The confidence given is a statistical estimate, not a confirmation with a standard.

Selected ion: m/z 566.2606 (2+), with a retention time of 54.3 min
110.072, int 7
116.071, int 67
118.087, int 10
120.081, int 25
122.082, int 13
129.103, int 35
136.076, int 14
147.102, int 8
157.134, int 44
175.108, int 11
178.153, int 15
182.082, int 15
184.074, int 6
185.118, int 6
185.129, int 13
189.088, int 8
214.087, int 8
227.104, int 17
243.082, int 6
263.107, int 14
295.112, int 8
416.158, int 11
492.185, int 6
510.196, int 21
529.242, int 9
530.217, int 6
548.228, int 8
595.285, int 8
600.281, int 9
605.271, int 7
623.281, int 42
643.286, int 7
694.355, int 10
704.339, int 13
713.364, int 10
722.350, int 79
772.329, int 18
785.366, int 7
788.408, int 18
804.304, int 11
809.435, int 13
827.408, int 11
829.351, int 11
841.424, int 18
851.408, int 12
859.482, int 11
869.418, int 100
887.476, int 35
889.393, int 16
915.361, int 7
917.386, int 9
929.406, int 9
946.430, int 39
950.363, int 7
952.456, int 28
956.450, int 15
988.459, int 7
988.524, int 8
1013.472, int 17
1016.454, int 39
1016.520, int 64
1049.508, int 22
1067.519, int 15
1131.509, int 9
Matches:
1) EEHNIVFM(+15.99)P, 99%
Modified residues: oxidation on M8 | Formula: C50H74N12O16S | Precursor error: +0.0 ppm | Share of listed intensity explained: 44% | Cleavages seen: 5 of 8 | From protein: Tuftelin-interacting protein 11 (TFIP11, Q9UBB9) | Taxon: Homo sapiens | Observed mass: 1130.507 Da
Assigned peaks:
110.072, int 7 = Imm-H
116.071, int 67 = y1
118.087, int 10 = none
120.081, int 25 = Imm-F
122.082, int 13 = none
129.103, int 35 = none
136.076, int 14 = none
147.102, int 8 = none
157.134, int 44 = none
175.108, int 11 = none
178.153, int 15 = none
182.082, int 15 = none
184.074, int 6 = none
185.118, int 6 = none
185.129, int 13 = none
189.088, int 8 = none
214.087, int 8 = none
227.104, int 17 = none
243.082, int 6 = none
263.107, int 14 = y2
295.112, int 8 = none
416.158, int 11 = none
492.185, int 6 = b4-18
510.196, int 21 = b4
529.242, int 9 = none
530.217, int 6 = none
548.228, int 8 = none
595.285, int 8 = a5
600.281, int 9 = none
605.271, int 7 = b5-18
623.281, int 42 = b5
643.286, int 7 = none
694.355, int 10 = a6
704.339, int 13 = b6-18
713.364, int 10 = none
722.350, int 79 = b6
772.329, int 18 = none
785.366, int 7 = none
788.408, int 18 = none
804.304, int 11 = none
809.435, int 13 = y7-64
827.408, int 11 = none
829.351, int 11 = none
841.424, int 18 = a7
851.408, int 12 = b7-18
859.482, int 11 = none
869.418, int 100 = b7
887.476, int 35 = none
889.393, int 16 = none
915.361, int 7 = none
917.386, int 9 = none
929.406, int 9 = none
946.430, int 39 = none
950.363, int 7 = none
952.456, int 28 = b8-64
956.450, int 15 = none
988.459, int 7 = a8
988.524, int 8 = none
1013.472, int 17 = none
1016.454, int 39 = b8
1016.520, int 64 = none
1049.508, int 22 = none
1067.519, int 15 = none
1131.509, int 9 = none

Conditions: The sample is from Homo sapiens. Sample details: strain: HCT116; material: colon cancer cells. Enzyme field: none; sample not digested. Instrument of acquisition: Orbitrap Fusion Lumos.